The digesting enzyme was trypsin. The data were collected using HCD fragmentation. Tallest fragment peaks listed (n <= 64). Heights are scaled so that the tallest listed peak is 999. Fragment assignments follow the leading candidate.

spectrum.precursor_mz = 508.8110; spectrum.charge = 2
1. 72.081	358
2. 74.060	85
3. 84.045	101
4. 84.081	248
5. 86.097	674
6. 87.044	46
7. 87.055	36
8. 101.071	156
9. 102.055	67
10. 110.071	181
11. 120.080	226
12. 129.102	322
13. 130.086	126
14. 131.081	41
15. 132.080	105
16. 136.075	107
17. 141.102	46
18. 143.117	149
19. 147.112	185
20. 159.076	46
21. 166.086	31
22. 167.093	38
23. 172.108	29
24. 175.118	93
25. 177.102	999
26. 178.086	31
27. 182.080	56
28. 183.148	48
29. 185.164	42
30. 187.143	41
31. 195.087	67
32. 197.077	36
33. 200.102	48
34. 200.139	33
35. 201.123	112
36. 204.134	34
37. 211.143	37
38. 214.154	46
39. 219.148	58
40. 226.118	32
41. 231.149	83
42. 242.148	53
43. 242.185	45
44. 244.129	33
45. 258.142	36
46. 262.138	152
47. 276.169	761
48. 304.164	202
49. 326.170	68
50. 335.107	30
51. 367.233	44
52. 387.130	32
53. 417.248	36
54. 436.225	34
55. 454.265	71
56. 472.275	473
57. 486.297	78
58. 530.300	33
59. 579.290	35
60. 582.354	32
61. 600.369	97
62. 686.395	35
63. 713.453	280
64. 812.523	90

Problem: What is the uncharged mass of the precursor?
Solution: 1015.607 Da, i.e. (m/z − 1.00728) × 2.

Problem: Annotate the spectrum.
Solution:
147.112: y1
262.138: y2
472.275: y4
600.369: y5
713.453: y6
812.523: y7
304.164: b2
417.248: b3
129.102: y1-H2O
130.086: y1-NH3
244.129: y2-H2O
454.265: y4-H2O
582.354: y5-H2O
177.102: a1
276.169: a2
183.148: internal PI-CO
211.143: internal PI
242.185: internal IK
326.170: internal PID
72.081: immonium V
84.081: immonium K-NH3
86.097: immonium L/I
120.080: immonium F

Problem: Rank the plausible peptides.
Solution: (+57.02)-FVIKPIDK
Match confidence: strong

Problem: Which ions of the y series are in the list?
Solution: y1, y2, y4, y5, y6 and y7.